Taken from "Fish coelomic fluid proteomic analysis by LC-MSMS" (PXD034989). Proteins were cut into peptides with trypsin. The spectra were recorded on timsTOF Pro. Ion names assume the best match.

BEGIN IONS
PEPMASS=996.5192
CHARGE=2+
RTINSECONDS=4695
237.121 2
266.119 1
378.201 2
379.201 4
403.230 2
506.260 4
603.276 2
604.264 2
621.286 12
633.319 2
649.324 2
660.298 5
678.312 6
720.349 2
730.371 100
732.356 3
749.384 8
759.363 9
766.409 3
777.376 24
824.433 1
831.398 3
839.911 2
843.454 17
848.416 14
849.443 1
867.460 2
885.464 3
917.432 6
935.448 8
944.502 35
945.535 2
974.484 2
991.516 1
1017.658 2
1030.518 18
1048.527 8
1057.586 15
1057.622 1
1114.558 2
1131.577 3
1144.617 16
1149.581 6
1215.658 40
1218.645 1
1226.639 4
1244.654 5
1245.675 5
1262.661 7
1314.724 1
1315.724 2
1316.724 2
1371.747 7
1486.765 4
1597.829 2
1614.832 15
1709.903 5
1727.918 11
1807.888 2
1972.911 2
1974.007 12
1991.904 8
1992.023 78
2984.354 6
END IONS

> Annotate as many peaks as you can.
237.12 a2
378.20 b3
403.23 y3
506.26 b4
603.28 b5-H2O
604.26 b5-NH3
621.29 b5
633.32 y5
660.30 b6-H2O
678.31 b6
730.37 y6
749.38 a7
759.36 b7-H2O
777.38 b7
843.45 y7
848.42 b8
917.43 b9-H2O
935.45 b9
944.50 y8
1030.52 b10-H2O
1048.53 b10
1057.59 y9
1131.58 b11-H2O
1144.62 y10
1149.58 b11
1215.66 y11
1244.65 b12-H2O
1262.66 b12
1314.72 y12
1315.72 y12 iso1
1316.72 y12 iso2
1371.75 y13
1486.77 y14
1614.83 y15
1709.90 y16-H2O
1727.92 y16
1992.02 p

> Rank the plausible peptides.
TYIQDGVASITLPTEDLR
Assignment confidence: 99%